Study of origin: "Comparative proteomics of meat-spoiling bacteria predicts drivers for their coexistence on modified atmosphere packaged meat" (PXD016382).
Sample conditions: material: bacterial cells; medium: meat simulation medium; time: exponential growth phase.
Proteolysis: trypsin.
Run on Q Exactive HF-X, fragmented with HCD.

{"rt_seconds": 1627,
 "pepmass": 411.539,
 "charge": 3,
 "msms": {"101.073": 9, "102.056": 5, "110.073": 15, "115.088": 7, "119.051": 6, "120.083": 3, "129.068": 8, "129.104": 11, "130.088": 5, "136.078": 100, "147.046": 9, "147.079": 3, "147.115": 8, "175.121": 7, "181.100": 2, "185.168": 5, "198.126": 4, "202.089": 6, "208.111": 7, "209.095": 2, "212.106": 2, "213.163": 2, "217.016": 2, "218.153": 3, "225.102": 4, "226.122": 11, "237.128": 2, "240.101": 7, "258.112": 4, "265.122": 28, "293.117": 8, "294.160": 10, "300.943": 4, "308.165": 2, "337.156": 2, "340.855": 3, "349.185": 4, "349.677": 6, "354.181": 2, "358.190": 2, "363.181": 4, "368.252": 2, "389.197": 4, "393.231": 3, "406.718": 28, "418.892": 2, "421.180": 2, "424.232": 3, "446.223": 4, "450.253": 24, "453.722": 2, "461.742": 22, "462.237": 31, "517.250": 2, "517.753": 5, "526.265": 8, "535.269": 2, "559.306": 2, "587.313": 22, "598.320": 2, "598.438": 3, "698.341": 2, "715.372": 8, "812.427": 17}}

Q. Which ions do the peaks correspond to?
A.
  101.073 immonium Q
  102.056 immonium E
  110.073 immonium H
  120.083 immonium F
  136.078 immonium Y
  175.121 y1
  198.126 internal QP-CO
  226.122 internal QP
  240.101 internal EQ-H2O
  258.112 internal EQ
  265.122 a2
  293.117 b2
  294.160 y5^2
  349.677 y6-NH3^2
  354.181 internal QPQ
  358.190 y6^2
  363.181 internal PQH
  393.231 y3
  406.718 y7^2
  421.180 b3
  450.253 y4
  462.237 y8-NH3^2
  526.265 y9-H2O^2
  535.269 y9^2
  587.313 y5
  698.341 y6-NH3
  715.372 y6
  812.427 y7

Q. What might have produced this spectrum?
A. YEQPQHGFAR
Confidence in the match: firm, 99%

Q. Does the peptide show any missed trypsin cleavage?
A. No.

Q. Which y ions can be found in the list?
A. y1, y3, y4, y5, y6, y7 and y9.

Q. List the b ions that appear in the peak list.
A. b2 and b3.

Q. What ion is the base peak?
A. m/z 136.078 represents immonium Y, namely the immonium ion of tyrosine.